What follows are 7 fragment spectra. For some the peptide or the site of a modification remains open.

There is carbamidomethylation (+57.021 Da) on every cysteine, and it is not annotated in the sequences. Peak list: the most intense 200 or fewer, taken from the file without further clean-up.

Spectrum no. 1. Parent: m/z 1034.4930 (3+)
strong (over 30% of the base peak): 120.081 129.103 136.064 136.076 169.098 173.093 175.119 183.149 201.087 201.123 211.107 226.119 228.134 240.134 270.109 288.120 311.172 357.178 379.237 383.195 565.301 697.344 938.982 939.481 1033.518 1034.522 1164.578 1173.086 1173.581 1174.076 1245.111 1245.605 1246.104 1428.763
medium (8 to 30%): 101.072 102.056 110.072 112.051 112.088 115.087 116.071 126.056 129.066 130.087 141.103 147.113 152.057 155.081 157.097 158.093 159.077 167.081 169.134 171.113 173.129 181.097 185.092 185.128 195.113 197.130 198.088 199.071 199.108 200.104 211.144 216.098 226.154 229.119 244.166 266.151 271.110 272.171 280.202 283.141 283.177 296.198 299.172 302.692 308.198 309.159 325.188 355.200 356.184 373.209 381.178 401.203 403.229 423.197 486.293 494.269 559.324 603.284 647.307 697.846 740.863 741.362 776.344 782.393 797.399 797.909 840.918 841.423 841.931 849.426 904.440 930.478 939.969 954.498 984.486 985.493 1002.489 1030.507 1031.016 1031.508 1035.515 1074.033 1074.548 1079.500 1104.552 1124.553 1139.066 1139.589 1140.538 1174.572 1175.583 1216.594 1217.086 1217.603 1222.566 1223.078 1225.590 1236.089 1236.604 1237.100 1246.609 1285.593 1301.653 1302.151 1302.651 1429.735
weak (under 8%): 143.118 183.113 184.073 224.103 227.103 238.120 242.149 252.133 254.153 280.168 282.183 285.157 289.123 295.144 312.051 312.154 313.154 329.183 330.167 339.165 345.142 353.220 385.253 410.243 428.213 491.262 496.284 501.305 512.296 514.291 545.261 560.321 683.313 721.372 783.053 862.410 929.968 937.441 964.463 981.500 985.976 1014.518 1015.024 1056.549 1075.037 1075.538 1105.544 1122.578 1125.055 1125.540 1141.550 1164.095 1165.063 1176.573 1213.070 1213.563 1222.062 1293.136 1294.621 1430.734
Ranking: {"AESLLGSPTSGGS(+79.97)PVSLSPRPSSSVSGSYGGR selected as M+1": "99%"}
Bond coverage: 14 of 31 | Species: Neurospora crassa | Observed mass: 3100.457 Da (M+1 peak) | Order not fixed by the main ion series: A1-E2, G6-S7, P8-S10, G11-S13, P14-V15, P19-R20, P21-V25, S26-G31
Marked peaks:
immonium E 102.056
immonium R-NH3 112.088
immonium Y 136.076
y1-NH3+ 158.093
a2+ 173.093
y1+ 175.119
b2+ 201.087
b3-H2O+ 270.109
b3-H2O+ isotope 271.110
b3+ 288.120
b3+ isotope 289.123
internal ESL-H2O 312.154
internal ESL 330.167
internal LGSP 355.200
a4+ 373.209
b4-H2O+ 383.195
b4+ 401.203
a5+ 486.293
b5+ 514.291
y7+ 683.313
y14++ 697.344
y14++ isotope 697.846
y15++ 740.863
y15++ isotope 741.362
y16++ 797.399
y17++ 840.918
y17++ isotope 841.423
y17++ 2nd isotope 841.931
y19-H2O++ 929.968
y19-H2O++ isotope 930.478
y19++ 938.982
y19++ isotope 939.481
y22-H3PO4++ 1030.507
y22-H3PO4++ isotope 1031.016
y23-H3PO4++ 1074.033
y22++ 1079.500
y24-H3PO4++ 1124.553
y24-H3PO4++ isotope 1125.055
y12+ 1140.538
y12+ isotope 1141.550
y25-H3PO4++ 1173.086
y25-H3PO4++ isotope 1173.581
y25-H3PO4++ 2nd isotope 1174.076
y25-H3PO4++ 3rd isotope 1174.572
y25-H2O++ 1213.070
y25-H2O++ isotope 1213.563
y26-H3PO4++ 1216.594
y26-H3PO4++ isotope 1217.086
y25++ 1222.062
y25++ isotope 1222.566
y25++ 2nd isotope 1223.078
y27-H3PO4++ 1245.111
y27-H3PO4++ isotope 1245.605
y27-H3PO4++ 2nd isotope 1246.104
y27-H3PO4++ 3rd isotope 1246.609
y28-H3PO4++ 1301.653
y28-H3PO4++ isotope 1302.151
y28-H3PO4++ 2nd isotope 1302.651

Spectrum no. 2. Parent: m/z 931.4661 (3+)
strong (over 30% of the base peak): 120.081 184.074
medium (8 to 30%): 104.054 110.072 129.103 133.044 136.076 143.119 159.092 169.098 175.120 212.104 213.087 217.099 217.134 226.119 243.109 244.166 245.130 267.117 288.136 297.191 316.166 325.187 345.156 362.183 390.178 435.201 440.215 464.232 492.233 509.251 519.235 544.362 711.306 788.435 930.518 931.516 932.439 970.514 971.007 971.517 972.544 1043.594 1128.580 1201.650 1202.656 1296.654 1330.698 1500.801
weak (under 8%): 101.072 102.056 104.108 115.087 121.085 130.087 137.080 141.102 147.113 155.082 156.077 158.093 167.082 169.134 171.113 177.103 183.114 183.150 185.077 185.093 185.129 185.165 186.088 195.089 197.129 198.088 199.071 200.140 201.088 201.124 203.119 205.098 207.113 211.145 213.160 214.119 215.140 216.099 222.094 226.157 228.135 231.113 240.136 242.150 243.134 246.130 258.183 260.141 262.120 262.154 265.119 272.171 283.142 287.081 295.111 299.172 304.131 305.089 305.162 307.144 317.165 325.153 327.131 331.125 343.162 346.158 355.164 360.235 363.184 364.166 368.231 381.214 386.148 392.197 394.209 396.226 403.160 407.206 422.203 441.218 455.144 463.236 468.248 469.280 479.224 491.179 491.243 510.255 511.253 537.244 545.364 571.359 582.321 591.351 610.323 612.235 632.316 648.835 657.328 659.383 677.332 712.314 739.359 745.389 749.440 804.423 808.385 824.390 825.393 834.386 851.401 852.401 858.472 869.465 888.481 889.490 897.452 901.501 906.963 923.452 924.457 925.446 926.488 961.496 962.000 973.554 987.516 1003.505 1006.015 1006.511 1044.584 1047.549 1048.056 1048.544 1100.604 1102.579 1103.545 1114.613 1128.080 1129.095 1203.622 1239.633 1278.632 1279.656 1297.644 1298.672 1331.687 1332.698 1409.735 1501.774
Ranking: {"GGAGFFPFAPGGLDGIESAAALEDQLRK selected as M+1": "99%"}
Bond coverage: 17 of 27 | Species: Neurospora crassa | Observed mass: 2791.376 Da (M+1 peak) | Order not fixed by the main ion series: G1-A3, P7-F8, P10-D14, G15-I16, Q25-R27
Marked peaks:
immonium Q 101.072
immonium E 102.056
immonium F 120.081
immonium F isotope 121.085
y1-H2O+ 129.103
y1-NH3+ 130.087
y1+ 147.113
a3+ 158.093
b3+ 186.088
y3-NH3++ 200.140
internal PGG 212.104
internal AAA 214.119
internal APG 226.119
internal GGL 228.135
b4+ 243.109
internal APGG 283.142
internal PFA 316.166
internal PGGL 325.187
internal GGLD 343.162
a5+ 362.183
a5+ isotope 363.184
b5+ 390.178
internal FFP 392.197
internal PGGLD 440.215
internal PGGLD isotope 441.218
internal FPFA 463.236
a6+ 509.251
a6+ isotope 510.255
b6-H2O+ 519.235
b6+ 537.244
y4+ 544.362
y4+ isotope 545.364
y12-NH3++ 657.328
y5+ 659.383
y6+ 788.435
b9-H2O+ 834.386
b9+ 852.401
y7+ 901.501
y19-H2O++ 961.496
y19-H2O++ isotope 962.000
y19++ 970.514
y19++ isotope 971.007
y19++ 2nd isotope 971.517
y8+ 972.544
y8+ isotope 973.554
y20++ 1006.015
y20++ isotope 1006.511
y9+ 1043.594
y10+ 1114.613
y22++ 1128.080
y22++ isotope 1128.580
y11+ 1201.650
y11+ isotope 1202.656
y12+ 1330.698
y14+ 1500.801

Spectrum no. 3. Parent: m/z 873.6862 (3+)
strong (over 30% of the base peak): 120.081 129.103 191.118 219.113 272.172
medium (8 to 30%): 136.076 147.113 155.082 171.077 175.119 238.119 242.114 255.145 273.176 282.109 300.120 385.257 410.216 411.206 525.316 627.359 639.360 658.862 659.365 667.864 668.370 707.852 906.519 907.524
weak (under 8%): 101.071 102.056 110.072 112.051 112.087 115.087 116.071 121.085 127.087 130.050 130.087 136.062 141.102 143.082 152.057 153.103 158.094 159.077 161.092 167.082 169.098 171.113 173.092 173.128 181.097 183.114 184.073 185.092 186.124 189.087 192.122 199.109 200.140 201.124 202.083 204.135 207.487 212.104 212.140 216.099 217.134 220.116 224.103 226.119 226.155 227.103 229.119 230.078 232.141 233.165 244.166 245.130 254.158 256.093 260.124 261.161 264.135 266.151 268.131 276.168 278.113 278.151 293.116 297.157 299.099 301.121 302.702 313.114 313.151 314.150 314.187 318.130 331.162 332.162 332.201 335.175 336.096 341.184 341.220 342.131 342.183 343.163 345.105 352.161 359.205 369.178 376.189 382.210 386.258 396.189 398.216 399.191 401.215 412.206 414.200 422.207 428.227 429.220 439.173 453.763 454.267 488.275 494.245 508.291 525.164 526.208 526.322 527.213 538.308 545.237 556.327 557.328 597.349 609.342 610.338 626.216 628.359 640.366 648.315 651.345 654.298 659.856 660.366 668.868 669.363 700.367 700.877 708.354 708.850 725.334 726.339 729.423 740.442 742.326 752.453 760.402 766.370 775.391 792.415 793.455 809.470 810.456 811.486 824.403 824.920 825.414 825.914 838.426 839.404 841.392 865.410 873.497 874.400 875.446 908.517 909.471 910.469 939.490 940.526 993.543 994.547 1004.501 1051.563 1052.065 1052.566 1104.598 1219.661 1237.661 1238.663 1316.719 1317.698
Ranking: {"AFLDNDSQDDTNY(+79.97)EALAKSS(+79.97)PR selected as M+2": "60%", "AFLDNDSQDDTNY(+79.97)EALAKS(+79.97)SPR selected as M+2": "10%", "AFLDNDSQDDT(+79.97)NYEALAKSS(+79.97)PR selected as M+2": "10%", "anything else": "20%"}
Observed mass: 2618.037 Da (M+2 peak)
Marked peaks, taking the likeliest candidate:
immonium Q 101.071
immonium E 102.056
immonium R-NH3 112.087
immonium F 120.081
immonium F isotope 121.085
immonium Y 136.076
y1-NH3+ 158.094
y1+ 175.119
a2+ 191.118
a2+ isotope 192.122
internal AK 200.140
internal LD-CO 201.124
internal DN-CO 202.083
internal SQ 216.099
b2+ 219.113
b2+ isotope 220.116
internal LD 229.119
internal DN 230.078
internal FL-CO 233.165
y2-NH3+ 255.145
internal FL 261.161
y2+ 272.172
y2+ isotope 273.176
b3-H2O+ 314.187
b3+ 332.201
internal LDN 343.163
internal DND 345.105
internal FLD 376.189
y4-H3PO4+ 428.227
y3+ 439.173
y4+ 526.208
y4+ isotope 527.213
y6-H3PO4+ 627.359
y6-H3PO4+ isotope 628.359
y5+ 654.298
y6+ 725.334
y6+ isotope 726.339
y7-H3PO4+ 740.442
y8-H3PO4+ 811.486
y7+ 838.426
y9-H3PO4+ 940.526

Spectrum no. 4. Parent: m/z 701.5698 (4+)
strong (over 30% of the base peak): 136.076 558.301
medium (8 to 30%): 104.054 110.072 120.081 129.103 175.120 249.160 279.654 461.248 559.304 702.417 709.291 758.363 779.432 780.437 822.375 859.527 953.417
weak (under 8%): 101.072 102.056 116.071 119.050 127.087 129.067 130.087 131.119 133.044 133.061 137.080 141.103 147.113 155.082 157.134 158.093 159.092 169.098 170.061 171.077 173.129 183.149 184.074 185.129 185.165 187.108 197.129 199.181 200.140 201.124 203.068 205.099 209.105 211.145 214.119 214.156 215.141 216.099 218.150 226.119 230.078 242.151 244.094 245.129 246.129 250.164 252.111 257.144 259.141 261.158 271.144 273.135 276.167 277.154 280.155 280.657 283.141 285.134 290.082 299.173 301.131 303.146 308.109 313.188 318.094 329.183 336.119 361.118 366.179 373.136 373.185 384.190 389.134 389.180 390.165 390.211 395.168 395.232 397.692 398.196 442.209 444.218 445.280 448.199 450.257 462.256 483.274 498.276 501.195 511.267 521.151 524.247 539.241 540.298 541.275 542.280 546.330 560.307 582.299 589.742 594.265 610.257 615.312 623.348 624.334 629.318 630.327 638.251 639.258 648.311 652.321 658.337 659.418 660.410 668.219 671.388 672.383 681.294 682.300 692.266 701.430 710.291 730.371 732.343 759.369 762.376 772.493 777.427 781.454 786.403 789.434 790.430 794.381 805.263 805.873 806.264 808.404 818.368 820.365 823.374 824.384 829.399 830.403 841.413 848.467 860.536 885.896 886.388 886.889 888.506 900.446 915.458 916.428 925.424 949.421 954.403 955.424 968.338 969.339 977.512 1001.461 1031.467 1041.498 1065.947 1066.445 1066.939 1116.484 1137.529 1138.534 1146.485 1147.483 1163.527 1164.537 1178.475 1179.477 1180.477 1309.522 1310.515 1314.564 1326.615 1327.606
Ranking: {"DQEQHALMPLYHFCMNDLPANTR selected as M+2": "65%", "DQEQHALMPLYHFCMN(+0.98)DLPANTR selected as M+1": "35%"}
Species: Neurospora crassa | Observed mass: 2802.250 Da (M+2 peak)
Marked peaks, taking the likeliest candidate:
immonium Q 101.072
immonium E 102.056
immonium M 104.054
immonium H 110.072
immonium F 120.081
immonium C(cam) 133.044
immonium Y 136.076
immonium Y isotope 137.080
internal PA-CO 141.103
internal AL-CO 157.134
y1-NH3+ 158.093
internal PA 169.098
y1+ 175.120
internal PL-CO 183.149
internal AL 185.129
internal HA 209.105
internal PL 211.145
a2+ 216.099
internal ND 230.078
b2+ 244.094
internal LY-CO 249.160
internal LY-CO isotope 250.164
y2-NH3+ 259.141
y5-NH3++ 271.144
internal YH-CO 273.135
y2+ 276.167
internal LY 277.154
y5++ 279.654
y5++ isotope 280.155
y5++ 2nd isotope 280.657
internal PAN 283.141
internal HF 285.134
internal YH 301.131
internal FC 308.109
internal MND 361.118
b3+ 373.136
y3-NH3+ 373.185
internal PANT 384.190
y3+ 390.211
internal EQH 395.168
y4-NH3+ 444.218
internal YHF 448.199
y4+ 461.248
y4+ isotope 462.256
b4+ 501.195
internal PLYH 511.267
internal CMND 521.151
y5-NH3+ 541.275
y5-NH3+ isotope 542.280
y5+ 558.301
y5+ isotope 559.304
y5+ 2nd isotope 560.307
a5+ 610.257
b5+ 638.251
b5+ isotope 639.258
internal PLYHF 658.337
y6+ 671.388
a6+ 681.294
a6+ isotope 682.300
b6-NH3+ 692.266
b6+ 709.291
b6+ isotope 710.291
b12++ 732.343
a7+ 794.381
b13++ 805.873
internal PLYHFC 818.368
b7+ 822.375
b7+ isotope 823.374
b7+ 2nd isotope 824.384
b14++ 885.896
a8+ 925.424
b8+ 953.417
b17++ 1065.947
b17++ isotope 1066.445
b17++ 2nd isotope 1066.939
b11+ 1326.615

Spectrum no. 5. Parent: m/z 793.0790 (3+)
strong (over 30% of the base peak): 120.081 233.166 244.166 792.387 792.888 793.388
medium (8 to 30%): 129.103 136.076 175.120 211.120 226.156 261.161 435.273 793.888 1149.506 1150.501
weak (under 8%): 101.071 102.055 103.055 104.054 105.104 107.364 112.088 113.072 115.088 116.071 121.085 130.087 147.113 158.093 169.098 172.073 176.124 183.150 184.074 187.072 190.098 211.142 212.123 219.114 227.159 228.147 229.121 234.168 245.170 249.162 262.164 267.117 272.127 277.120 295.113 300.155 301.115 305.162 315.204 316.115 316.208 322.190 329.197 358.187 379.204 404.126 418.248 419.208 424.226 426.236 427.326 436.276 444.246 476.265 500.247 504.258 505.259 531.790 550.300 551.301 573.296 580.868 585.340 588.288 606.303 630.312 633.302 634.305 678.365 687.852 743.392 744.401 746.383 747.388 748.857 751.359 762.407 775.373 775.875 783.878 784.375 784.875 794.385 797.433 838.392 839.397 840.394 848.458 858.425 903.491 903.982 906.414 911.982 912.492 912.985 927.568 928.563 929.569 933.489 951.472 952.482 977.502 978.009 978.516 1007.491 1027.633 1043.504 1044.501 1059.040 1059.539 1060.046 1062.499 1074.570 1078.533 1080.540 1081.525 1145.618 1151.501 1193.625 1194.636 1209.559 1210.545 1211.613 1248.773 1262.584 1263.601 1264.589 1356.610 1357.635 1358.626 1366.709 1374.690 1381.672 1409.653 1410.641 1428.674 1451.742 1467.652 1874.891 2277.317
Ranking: {"FLYMQTARPIIANDLGEEAPK": "99%"}
Bond coverage: 14 of 20 | Species: Neurospora crassa | Observed mass: 2376.215 Da | Order not fixed by the main ion series: F1-L2, Q5-T6, A7-R8, P9-I11, A12-N13
Marked peaks:
immonium Q 101.071
immonium E 102.055
immonium M 104.054
immonium R-NH3 112.088
immonium F 120.081
immonium F isotope 121.085
y1-H2O+ 129.103
y1-NH3+ 130.087
immonium Y 136.076
y1+ 147.113
internal AP 169.098
internal GE 187.072
y2-H2O+ 226.156
y2-H2O+ isotope 227.159
internal AR 228.147
internal DL 229.121
a2+ 233.166
a2+ isotope 234.168
y2+ 244.166
y2+ isotope 245.170
b2+ 261.161
b2+ isotope 262.164
internal YM-CO 267.117
internal YM 295.113
internal LGE 300.155
internal AND 301.115
y3+ 315.204
internal GEE 316.115
y3+ isotope 316.208
b3+ 424.226
y4-H2O+ 426.236
y4+ 444.246
y5+ 573.296
y6+ 630.312
y7+ 743.392
y7+ isotope 744.401
b6+ 784.375
y15++ 797.433
b7-NH3+ 838.392
b7-NH3+ isotope 839.397
b7-NH3+ 2nd isotope 840.394
y8+ 858.425
y17-NH3++ 903.491
y17++ 911.982
y18++ 977.502
y18++ isotope 978.009
y18++ 2nd isotope 978.516
y10+ 1043.504
y10+ isotope 1044.501
y19++ 1059.040
y19++ isotope 1059.539
y19++ 2nd isotope 1060.046
y13+ 1366.709

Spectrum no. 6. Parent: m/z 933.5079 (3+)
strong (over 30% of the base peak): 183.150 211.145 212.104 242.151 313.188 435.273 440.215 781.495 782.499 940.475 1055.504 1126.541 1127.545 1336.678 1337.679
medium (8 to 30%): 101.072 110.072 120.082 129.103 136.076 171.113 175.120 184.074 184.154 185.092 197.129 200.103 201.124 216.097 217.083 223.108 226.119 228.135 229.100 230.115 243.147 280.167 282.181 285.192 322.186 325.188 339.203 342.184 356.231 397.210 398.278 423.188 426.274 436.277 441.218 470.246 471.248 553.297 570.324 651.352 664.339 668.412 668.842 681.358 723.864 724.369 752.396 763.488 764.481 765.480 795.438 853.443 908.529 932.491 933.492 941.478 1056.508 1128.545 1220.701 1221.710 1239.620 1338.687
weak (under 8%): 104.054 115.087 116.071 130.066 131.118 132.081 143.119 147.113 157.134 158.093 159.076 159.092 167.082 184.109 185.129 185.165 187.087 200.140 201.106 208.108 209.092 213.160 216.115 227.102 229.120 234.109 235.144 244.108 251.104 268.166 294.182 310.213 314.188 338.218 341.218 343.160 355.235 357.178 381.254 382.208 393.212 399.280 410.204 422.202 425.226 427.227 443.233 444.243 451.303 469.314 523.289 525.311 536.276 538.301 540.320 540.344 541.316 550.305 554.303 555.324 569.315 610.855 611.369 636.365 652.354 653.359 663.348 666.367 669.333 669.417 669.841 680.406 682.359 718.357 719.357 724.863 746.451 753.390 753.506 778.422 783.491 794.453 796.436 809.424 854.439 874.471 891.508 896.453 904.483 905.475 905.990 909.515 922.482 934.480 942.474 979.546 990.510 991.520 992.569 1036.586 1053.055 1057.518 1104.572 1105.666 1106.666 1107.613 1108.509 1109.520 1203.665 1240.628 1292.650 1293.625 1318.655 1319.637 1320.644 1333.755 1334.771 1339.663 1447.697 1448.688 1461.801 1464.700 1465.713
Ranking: {"LGAAINKIPNLDIQPIADSTTTDLFR selected as M+1": "95%"}
Bond coverage: 21 of 25 | Species: Neurospora crassa | Observed mass: 2797.502 Da (M+1 peak) | Order not fixed by the main ion series: L1-G2, P9-L11, I13-Q14
Marked peaks:
immonium Q 101.072
immonium F 120.082
a2+ 143.119
internal AI-CO 157.134
y1-NH3+ 158.093
b2+ 171.113
y1+ 175.120
internal IP-CO 183.150
internal PN-CO 184.109
internal IP-CO isotope 184.154
internal AI 185.129
internal GAA 200.103
internal IN-CO 200.140
internal LD-CO 201.124
internal IP 211.145
internal PN 212.104
internal TD 217.083
internal QP 226.119
internal IN 228.135
internal LD 229.120
b3+ 242.151
internal NK 243.147
internal PIA 282.181
a4+ 285.192
b4+ 313.188
b4+ isotope 314.188
y2+ 322.186
internal IPN 325.188
internal IQP 339.203
internal NLD 343.160
internal INK 356.231
internal DIQ 357.178
internal PIAD 397.210
a5+ 398.278
a5+ isotope 399.280
b5+ 426.274
y7++ 427.227
y3+ 435.273
y3+ isotope 436.277
internal PNLD 440.215
internal PNLD isotope 441.218
internal INKI 469.314
b6-NH3+ 523.289
b6+ 540.320
y4+ 550.305
internal PNLDI 553.297
internal PNLDI isotope 554.303
b12++ 610.855
y5+ 651.352
y5+ isotope 652.354
y5+ 2nd isotope 653.359
b7+ 668.412
y12++ 668.842
b7+ isotope 669.417
internal PNLDIQ 681.358
internal PNLDIQ isotope 682.359
y13-H2O++ 723.864
y13-H2O++ isotope 724.369
y6+ 752.396
b8-H2O+ 763.488
b8+ 781.495
b8+ isotope 782.499
y7+ 853.443
y7+ isotope 854.439
y8+ 940.475
y8+ isotope 941.478
y8+ 2nd isotope 942.474
y9+ 1055.504
y9+ isotope 1056.508
y9+ 2nd isotope 1057.518
b11+ 1105.666
b11+ isotope 1106.666
y10+ 1126.541
y10+ isotope 1127.545
y10+ 2nd isotope 1128.545
b12-NH3+ 1203.665
b12+ 1220.701
b12+ isotope 1221.710
y11+ 1239.620
y11+ isotope 1240.628
y12-H2O+ 1318.655
y12+ 1336.678
y12+ isotope 1337.679
y12+ 2nd isotope 1338.687
y13-NH3+ 1447.697
y13-NH3+ isotope 1448.688

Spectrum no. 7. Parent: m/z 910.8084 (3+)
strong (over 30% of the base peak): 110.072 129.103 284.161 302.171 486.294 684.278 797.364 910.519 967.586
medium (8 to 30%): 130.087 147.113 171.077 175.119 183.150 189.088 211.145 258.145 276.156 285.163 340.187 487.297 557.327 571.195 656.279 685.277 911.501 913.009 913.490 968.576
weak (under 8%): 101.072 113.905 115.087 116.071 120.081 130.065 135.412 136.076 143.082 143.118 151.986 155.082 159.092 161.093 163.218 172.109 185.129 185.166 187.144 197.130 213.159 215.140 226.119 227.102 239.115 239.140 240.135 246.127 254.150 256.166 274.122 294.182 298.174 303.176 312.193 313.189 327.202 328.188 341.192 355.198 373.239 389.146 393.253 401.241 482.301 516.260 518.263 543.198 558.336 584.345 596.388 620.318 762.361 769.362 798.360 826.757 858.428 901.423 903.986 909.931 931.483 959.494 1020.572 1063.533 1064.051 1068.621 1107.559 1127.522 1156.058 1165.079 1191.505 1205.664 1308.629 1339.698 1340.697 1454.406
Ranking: {"STLVDSWDPEKQ(+0.98)HHTPLTVAPIEK selected as M+1": "50%", "STLVDSWDPEKQHHTPLTVAPIEK selected as M+2": "35%"}
Species: Neurospora crassa | Observed mass: 2729.403 Da (M+1 peak)
Marked peaks, taking the likeliest candidate:
immonium H 110.072
y1-H2O+ 129.103
y1-NH3+ 130.087
y1+ 147.113
immonium W 159.092
a2+ 161.093
b2-H2O+ 171.077
internal PL-CO 183.150
internal LV-CO 185.166
internal TL-CO 187.144
b2+ 189.088
internal TL-H2O 197.130
internal PL 211.145
internal LV 213.159
internal TL 215.140
internal PE 227.102
internal HT 239.115
y2-H2O+ 258.145
y2+ 276.156
b3-H2O+ 284.161
b3-H2O+ isotope 285.163
internal TPL-H2O 294.182
b3+ 302.171
b3+ isotope 303.176
internal TPL 312.193
internal LVD 328.188
internal PIE 340.187
internal PIE isotope 341.192
internal PEK 355.198
internal DSW 389.146
b4+ 401.241
internal PLTVA 482.301
y4+ 486.294
y4+ isotope 487.297
b5+ 516.260
y5+ 557.327
y16++ 913.490
y9+ 967.586
y18++ 1064.051
y10+ 1068.621
y19++ 1107.559
y20-H2O++ 1156.058
y20++ 1165.079

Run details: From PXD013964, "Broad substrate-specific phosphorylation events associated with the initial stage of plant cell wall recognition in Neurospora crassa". The biological material was derived from Neurospora crassa. The enzyme used for digestion was trypsin. What were the spectra measured on? Q Exactive.